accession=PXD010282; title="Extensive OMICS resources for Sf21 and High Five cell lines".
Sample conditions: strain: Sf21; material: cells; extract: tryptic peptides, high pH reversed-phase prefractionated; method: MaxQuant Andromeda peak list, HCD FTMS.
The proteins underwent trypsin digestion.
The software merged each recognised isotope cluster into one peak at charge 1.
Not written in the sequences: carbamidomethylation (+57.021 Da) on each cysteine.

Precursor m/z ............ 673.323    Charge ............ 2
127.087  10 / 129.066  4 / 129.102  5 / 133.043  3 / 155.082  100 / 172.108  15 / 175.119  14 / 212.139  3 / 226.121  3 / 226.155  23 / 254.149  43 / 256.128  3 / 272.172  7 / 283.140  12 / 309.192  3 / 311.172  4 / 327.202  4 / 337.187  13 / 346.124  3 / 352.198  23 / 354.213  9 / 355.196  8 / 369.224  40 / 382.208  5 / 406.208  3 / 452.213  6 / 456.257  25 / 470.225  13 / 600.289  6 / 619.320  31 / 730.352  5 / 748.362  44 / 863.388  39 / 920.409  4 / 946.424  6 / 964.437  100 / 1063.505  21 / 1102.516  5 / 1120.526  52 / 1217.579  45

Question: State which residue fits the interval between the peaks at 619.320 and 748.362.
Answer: The observed gap, 129.042, agrees with the residue mass of glutamate (E), 129.043.

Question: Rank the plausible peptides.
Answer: GAPGVTDEYSPPR
Match probability: 0.99

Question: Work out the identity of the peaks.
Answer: y_1 at 175.119, y_2 at 272.172, y_3 at 369.224, y_4 at 456.257, y_5 at 619.320, y_6 at 748.362, y_7 at 863.388, y_8 at 964.437, y_9 at 1063.505, y_10 at 1120.526, y_11 at 1217.579, b_2 at 129.066, b_3 at 226.121, b_4 at 283.140, b_5 at 382.208, y_3-17 at 352.198, y_6-18 at 730.352, y_8-18 at 946.424, y_10-18 at 1102.516, y_11-18(2+) at 600.289, a_5 at 354.213, int(PG-28) at 127.087, int(PG) at 155.082, int(PGV) at 254.149, int(TDE) at 346.124, int(PGVT) at 355.196, int(PGVTD) at 470.225